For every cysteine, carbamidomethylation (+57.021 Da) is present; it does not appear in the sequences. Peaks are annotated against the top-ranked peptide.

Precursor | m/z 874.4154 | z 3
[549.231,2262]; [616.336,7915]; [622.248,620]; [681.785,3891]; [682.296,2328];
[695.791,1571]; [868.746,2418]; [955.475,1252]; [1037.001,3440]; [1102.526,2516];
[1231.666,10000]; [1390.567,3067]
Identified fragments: 1231.666 y11, 616.336 y11++, 955.475 y17++, 1037.001 y18++, 1102.526 y19++, 549.231 b5, 622.248 b11++, 1390.567 b12, 695.791 b12++, 868.746 prec-NH3+++
Likeliest peptide: SSDKMYYSHSGFPGGIKEINFEK
Conf.: 60%
Alternative assignments: none found

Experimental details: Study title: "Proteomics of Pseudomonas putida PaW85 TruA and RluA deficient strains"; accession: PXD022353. Sampled organism(s): Pseudomonas putida KT2440. Experimental condition: strain: PaW85 (KT2440 isogenic); material: whole cells; genotype: rluA deletion; medium: M9 glucose + casamino acids; time: mid-log phase. The protease used was trypsin. Source instrument: LTQ Orbitrap XL.